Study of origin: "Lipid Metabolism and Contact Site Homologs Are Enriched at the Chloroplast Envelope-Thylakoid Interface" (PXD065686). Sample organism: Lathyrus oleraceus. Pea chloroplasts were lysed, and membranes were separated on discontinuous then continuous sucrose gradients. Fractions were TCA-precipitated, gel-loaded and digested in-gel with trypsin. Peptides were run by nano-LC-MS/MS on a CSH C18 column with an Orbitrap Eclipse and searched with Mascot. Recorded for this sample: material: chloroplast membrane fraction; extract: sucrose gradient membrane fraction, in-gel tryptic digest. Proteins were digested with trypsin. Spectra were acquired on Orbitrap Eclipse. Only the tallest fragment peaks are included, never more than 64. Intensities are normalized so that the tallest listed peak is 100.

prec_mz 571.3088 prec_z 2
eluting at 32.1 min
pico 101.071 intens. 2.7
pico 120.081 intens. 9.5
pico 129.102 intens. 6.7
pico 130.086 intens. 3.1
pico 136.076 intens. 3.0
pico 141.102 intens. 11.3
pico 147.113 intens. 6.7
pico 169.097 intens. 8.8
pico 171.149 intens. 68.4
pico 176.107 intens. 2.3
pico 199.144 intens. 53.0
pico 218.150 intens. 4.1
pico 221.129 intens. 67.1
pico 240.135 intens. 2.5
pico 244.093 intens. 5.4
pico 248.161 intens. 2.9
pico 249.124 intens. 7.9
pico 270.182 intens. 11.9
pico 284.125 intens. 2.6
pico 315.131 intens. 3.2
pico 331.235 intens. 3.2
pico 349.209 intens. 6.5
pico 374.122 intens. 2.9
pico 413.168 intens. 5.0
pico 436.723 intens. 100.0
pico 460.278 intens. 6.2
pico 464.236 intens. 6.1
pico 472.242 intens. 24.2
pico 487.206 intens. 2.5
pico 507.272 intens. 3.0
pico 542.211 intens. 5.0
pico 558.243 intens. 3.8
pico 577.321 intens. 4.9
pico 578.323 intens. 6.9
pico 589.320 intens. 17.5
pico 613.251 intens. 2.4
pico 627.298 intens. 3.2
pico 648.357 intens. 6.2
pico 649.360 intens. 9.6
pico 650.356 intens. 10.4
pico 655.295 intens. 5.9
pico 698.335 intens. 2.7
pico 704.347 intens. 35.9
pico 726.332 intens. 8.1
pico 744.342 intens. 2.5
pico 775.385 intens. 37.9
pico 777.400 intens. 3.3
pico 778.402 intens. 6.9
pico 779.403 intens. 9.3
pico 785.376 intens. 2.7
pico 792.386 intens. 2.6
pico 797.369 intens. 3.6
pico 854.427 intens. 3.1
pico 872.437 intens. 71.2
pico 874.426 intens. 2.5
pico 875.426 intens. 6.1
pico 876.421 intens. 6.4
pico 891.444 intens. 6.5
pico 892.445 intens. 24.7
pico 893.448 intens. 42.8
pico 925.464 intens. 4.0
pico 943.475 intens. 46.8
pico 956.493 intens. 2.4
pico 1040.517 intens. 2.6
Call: VVAPAN(deam)EELAK
Reliability: 99%
Alternative assignments: nothing close
Modified residues: deamidation on N6 | Molecular formula: C50H84N12O18 | Theoretical neutral mass: 1140.6027 Da | Bonds covered: 9 of 10 | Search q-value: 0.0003 | Protein: Chlorophyll a-b binding protein, chloroplastic (KIW84_013191, A0A9D5GXR9)
Fragment ions: 147.113: y1+ | 218.150: y2+ | 331.235: y3+ | 460.278: y4+ | 589.320: y5+ | 704.347: y6+ | 775.385: y7+ | 872.437: y8+ | 436.723: y8++ | 943.475: y9+ | 472.242: y9++ | 199.144: b2+ | 270.182: b3+ | 129.102: y1-H2O+ | 130.086: y1-NH3+ | 854.427: y8-H2O+ | 925.464: y9-H2O+ | 171.149: a2+ | 141.102: int(AP-CO) | 169.097: int(AP) | 240.135: int(APA) | 284.125: int(PAN(deam)) | 374.122: int(N(deam)EE) | 413.168: int(PAN(deam)E) | 487.206: int(N(deam)EEL) | 542.211: int(PAN(deam)EE) | 655.295: int(PAN(deam)EEL)